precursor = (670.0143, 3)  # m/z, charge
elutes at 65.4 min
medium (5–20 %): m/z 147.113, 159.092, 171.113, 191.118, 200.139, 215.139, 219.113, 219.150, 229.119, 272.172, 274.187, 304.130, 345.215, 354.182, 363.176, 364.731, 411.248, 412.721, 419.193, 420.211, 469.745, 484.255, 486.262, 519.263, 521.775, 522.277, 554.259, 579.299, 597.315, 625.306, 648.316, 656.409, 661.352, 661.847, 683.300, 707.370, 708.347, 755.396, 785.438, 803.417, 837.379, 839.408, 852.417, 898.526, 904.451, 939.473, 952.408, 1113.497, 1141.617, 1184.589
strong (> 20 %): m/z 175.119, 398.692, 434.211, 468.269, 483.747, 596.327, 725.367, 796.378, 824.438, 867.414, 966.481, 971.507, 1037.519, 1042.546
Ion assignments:
175.119  y1
274.187  y2
411.248  y3
468.269  y4
596.327  y5
725.367  y6
824.438  y7
412.721  y7^2
971.507  y8
486.262  y8^2
1042.546  y9
521.775  y9^2
1141.617  y10
363.176  b6^2
796.378  b7
398.692  b7^2
867.414  b8
434.211  b8^2
966.481  b9
483.747  b9^2
1037.519  b10
519.263  b10^2
1184.589  b11
579.299  y5-NH3
708.347  y6-NH3
354.182  y6-H2O^2
803.417  b8-CH4SO
171.113  internal-AV
191.118  internal-AF-CO
219.113  internal-AF
229.119  internal-VE
522.277  y9^2 iso1
Best hit: M(ox)AQHLQAAVAFVEQGHVR
Conf.: very strong
Modifications: oxidation on M1 | Molecular formula: C87H138N28O25S | Monoisotopic mass: 2007.0109 Da | Error: +5.1 ppm | Matched intensity: 74% | Protein's organism: Homo sapiens | Observed mass: 2007.021 Da | Residues whose order the peaks leave open: M1-Q6

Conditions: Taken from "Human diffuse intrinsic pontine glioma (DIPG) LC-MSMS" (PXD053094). Sample from Homo sapiens. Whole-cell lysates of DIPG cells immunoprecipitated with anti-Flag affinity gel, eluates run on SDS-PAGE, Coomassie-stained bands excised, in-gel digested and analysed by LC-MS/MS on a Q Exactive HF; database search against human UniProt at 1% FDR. Experimental condition: material: anti-Flag immunoprecipitate from whole-cell lysate; extract: Flag affinity pull-down, SDS-PAGE gel bands. Peptides were generated by digestion with trypsin. Peptides were fragmented with HCD and the spectra were recorded on Q Exactive HF.